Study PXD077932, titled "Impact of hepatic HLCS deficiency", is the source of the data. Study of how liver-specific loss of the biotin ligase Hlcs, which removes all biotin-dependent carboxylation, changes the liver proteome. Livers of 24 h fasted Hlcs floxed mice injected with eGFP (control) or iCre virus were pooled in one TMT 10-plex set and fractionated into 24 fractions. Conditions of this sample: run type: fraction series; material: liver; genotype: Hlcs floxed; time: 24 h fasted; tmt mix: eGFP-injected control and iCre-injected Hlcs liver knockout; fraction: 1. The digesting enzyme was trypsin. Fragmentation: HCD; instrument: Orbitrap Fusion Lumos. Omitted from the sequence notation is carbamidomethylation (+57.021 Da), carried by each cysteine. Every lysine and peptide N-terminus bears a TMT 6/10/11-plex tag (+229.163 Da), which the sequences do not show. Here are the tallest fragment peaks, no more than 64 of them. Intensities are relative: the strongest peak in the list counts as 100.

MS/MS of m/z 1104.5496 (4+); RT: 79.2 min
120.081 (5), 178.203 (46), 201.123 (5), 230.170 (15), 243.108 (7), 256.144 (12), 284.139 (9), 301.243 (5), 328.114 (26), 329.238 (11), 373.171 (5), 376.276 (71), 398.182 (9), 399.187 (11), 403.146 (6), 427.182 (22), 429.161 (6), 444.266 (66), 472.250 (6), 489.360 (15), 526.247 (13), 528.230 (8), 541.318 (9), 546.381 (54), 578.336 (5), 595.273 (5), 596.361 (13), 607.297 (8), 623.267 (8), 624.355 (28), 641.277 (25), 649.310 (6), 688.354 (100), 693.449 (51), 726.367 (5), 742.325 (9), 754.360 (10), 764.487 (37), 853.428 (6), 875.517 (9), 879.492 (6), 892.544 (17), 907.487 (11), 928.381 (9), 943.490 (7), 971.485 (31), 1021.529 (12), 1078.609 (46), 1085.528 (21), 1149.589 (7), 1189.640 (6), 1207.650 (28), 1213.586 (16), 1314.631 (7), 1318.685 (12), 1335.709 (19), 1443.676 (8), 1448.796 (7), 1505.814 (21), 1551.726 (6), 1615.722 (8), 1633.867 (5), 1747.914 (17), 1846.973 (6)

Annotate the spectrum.
b4 at 688.354, y1 at 376.276, b2 at 444.266, y3 at 546.381, y4 at 693.449, y8 at 1078.609, y5 at 764.487, b6 at 971.485, b4-CH4SO at 624.355, y9 at 1207.650, internal PDD at 328.114, internal PDDVVD at 641.277, internal PDDV at 427.182, b7 at 1085.528, y12 at 1505.814, y10 at 1335.709, y14 at 1747.914, y6 at 892.544, b8 at 1213.586, y2 at 489.360, tag ion at 230.170, internal PDDVV at 526.247, b7-CH4SO at 1021.529, internal PW-CO at 256.144, y10-NH3 at 1318.685, b6-CH4SO at 907.487, b1 at 329.238, y6-NH3 at 875.517, b3 at 541.318, internal PWN at 398.182, internal PW at 284.139, internal PM[Oxidation]PW at 528.230, b12 at 1615.722, b10 at 1443.676, internal NQ at 243.108, y11 at 1448.796, b8-CH4SO at 1149.589, b9 at 1314.631, a6 at 943.490, b12-CH4SO at 1551.726, internal TEGD at 403.146, y9-H2O at 1189.640, internal TPDD at 429.161, y15 at 1846.973, a1 at 301.243, Imm-F at 120.081, y13 at 1633.867, internal GDVT at 373.171, internal VT at 201.123

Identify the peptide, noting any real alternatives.
VDPM[Oxidation]PWNQTEGDVTPDDVVDLVNQGLQEGEQAFGIK
Certainty: 99%

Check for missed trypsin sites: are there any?
No.

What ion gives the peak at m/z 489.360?
At m/z 489.360 the ion is y2, which denotes the last 2 residues (IK), charge 1+.

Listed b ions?
b1, b2, b3, b4, b6, b7, b8, b9, b10 and b12.